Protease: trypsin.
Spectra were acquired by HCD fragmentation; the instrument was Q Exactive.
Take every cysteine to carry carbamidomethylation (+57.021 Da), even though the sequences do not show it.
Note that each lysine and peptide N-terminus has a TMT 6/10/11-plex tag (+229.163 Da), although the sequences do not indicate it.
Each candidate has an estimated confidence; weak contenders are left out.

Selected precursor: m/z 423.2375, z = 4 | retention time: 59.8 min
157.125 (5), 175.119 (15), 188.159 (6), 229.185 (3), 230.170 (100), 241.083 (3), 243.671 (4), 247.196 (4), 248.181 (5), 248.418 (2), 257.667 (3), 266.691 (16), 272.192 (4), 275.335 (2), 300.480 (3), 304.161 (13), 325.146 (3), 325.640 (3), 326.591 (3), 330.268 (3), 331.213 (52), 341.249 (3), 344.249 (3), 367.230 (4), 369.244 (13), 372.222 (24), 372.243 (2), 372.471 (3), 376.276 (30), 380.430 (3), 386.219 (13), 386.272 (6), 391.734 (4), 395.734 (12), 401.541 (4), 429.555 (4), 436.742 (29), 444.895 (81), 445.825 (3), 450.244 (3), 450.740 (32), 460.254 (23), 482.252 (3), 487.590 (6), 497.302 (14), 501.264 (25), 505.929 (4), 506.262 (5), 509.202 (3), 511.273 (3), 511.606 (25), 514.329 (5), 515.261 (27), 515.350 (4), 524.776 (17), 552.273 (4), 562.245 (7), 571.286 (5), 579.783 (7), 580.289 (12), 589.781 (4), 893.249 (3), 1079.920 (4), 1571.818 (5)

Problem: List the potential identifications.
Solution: RQQEEEERK [0.99]

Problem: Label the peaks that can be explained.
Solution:
- 230.170: intact tag
- 257.667: b2^2+
- 266.691: y2^2+
- 331.213: y3^2+
- 376.276: y1
- 386.219: b4^2+
- 386.272: b1
- 395.734: y4^2+
- 450.740: b5^2+
- 460.254: y5^2+
- 497.302: b2-NH3
- 514.329: b2
- 515.261: b6^2+
- 515.350: y2-NH3
- 524.776: y6^2+
- 579.783: b7^2+
- 580.289: y7-NH3^2+

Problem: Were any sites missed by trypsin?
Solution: 2 left uncut: after R1 and R8.